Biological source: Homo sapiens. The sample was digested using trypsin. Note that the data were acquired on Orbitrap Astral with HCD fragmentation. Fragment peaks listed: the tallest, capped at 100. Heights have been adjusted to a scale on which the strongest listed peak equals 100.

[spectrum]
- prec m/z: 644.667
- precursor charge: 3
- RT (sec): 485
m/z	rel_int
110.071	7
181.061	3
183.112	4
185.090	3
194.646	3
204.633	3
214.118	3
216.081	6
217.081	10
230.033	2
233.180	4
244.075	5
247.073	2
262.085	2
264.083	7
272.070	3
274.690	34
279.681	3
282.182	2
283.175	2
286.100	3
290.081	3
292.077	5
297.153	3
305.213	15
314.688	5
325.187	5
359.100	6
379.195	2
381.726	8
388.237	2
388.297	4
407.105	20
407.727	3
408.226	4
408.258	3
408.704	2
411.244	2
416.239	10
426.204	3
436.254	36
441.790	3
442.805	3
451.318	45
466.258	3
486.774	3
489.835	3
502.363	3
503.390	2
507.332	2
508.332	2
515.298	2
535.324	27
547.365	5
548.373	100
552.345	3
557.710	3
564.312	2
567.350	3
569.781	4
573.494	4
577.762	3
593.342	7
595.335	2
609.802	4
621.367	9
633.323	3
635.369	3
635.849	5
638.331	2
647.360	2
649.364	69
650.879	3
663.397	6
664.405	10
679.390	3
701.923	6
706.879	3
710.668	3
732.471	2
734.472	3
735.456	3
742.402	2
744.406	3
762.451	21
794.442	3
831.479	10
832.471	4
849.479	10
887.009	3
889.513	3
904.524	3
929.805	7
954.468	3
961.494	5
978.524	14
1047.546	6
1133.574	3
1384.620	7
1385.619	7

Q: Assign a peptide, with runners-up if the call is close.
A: (tmtpro)-MVNLSEC(cam)MDPK(tmtpro) (very high)

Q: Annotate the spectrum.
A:
| m/z | ion |
|---|---|
| 214.118 | VN internal |
| 217.081 | SE internal |
| 247.073 | MD internal |
| 262.085 | EC(cam)-CO internal |
| 264.083 | C(cam)M-CO internal |
| 272.070 | EC(cam)-H2O internal |
| 274.690 | y2²⁺ |
| 290.081 | EC(cam) internal |
| 292.077 | C(cam)M internal |
| 305.213 | intact tag |
| 407.105 | C(cam)MD internal |
| 408.258 | a1 |
| 436.254 | b1 |
| 451.318 | y1 |
| 507.332 | a2 |
| 535.324 | b2 |
| 548.373 | y2 |
| 621.367 | a3 |
| 649.364 | b3 |
| 663.397 | y3 |
| 762.451 | b4 |
| 794.442 | y4 |
| 831.479 | b5-H2O |
| 849.479 | b5 |
| 954.468 | y5 |
| 961.494 | b6-NH3 |
| 978.524 | b6 |
| 1384.620 | b9 |
| 1385.619 | b9 M+1 |

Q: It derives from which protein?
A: Ubiquitin-like modifier-activating enzyme ATG7 (ATG7, O95352), residues 316 to 326.

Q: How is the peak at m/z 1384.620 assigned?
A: It is b9 at m/z 1384.620: the first 9 residues (MVNLSECMD), charge 1+.